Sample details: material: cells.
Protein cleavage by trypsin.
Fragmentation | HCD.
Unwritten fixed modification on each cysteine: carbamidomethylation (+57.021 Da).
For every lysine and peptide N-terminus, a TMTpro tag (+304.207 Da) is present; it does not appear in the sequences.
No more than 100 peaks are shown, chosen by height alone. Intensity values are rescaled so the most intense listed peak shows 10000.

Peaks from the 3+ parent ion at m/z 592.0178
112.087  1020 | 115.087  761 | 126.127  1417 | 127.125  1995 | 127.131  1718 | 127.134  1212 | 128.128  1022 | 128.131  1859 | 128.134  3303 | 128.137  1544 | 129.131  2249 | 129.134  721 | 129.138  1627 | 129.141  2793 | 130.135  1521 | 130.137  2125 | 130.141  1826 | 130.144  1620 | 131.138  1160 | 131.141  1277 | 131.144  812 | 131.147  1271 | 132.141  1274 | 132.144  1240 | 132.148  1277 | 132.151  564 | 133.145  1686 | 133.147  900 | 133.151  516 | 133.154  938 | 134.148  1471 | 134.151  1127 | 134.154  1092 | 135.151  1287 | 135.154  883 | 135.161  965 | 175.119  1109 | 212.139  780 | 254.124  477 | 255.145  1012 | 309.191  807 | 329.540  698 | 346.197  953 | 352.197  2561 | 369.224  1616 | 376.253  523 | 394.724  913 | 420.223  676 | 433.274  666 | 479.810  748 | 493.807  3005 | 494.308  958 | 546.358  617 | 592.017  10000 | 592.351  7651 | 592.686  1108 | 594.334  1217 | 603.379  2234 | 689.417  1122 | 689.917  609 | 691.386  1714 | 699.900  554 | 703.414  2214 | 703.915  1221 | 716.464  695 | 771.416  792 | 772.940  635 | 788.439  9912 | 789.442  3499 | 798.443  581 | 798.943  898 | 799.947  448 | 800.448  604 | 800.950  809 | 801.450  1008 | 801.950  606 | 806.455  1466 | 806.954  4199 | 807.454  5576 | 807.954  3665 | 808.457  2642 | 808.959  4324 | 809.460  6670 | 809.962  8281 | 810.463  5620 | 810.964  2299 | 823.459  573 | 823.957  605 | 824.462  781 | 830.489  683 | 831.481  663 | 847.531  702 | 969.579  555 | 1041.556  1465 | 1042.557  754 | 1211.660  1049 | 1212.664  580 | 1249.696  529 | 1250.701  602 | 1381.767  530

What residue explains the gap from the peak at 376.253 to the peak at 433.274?
Measured gap 57.021 versus residue mass 57.021: a match to glycine (G).

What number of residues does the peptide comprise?
15 residues.

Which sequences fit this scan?
AGLGLGGRPPPQPPR
Confidence in the match: 0.99

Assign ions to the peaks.
p+++	592.017
y7	788.439
p+++ isotope	592.351
y7 isotope	789.442
tag reporter	128.134
b8++	493.807
tag reporter	129.141
y3-NH3	352.197
tag reporter	129.131
b4	603.379
b12++	703.414
tag reporter	130.137
tag reporter	127.125
tag reporter	128.131
tag reporter	130.141
tag reporter	127.131
y6	691.386
tag reporter	133.145
tag reporter	129.138
tag reporter	130.144
y3	369.224
tag reporter	128.137
tag reporter	130.135
tag reporter	134.148
y10-NH3	1041.556
tag reporter	126.127
tag reporter	135.151
tag reporter	131.141
tag reporter	132.148
tag reporter	132.141
tag reporter	131.147
tag reporter	132.144
b12++ isotope	703.915
y5	594.334
tag reporter	127.134
tag reporter	131.138
tag reporter	134.151
y1	175.119
p+++ 2nd isotope	592.686
tag reporter	134.154
y12-NH3	1211.660
tag reporter	128.128
imm(R-NH3)	112.087
y2-NH3	255.145
tag reporter	135.161
b8++ isotope	494.308
y6++	346.197
tag reporter	133.154
y7++	394.724
tag reporter	133.147
tag reporter	135.154
tag reporter	131.144
y7-NH3	771.416
y10-NH3 isotope	1042.557
tag reporter	129.134
b5	716.464
internal-PPPQ	420.223
b2	433.274
b3	546.358
y12-NH3 isotope	1212.664
tag reporter	132.151
b8-NH3	969.579
y14++	699.900
y14-NH3	1381.767
b1	376.253
tag reporter	133.151

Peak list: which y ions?
y1, y3, y5, y6, y7 and y14.

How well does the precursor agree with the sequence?
The error is -1.0 ppm, given a calculated m/z of 592.0184.

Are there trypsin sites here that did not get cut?
There are none.

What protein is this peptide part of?
Uncharacterized protein C1orf122 (C1orf122, Q6ZSJ8), residues 22 to 36.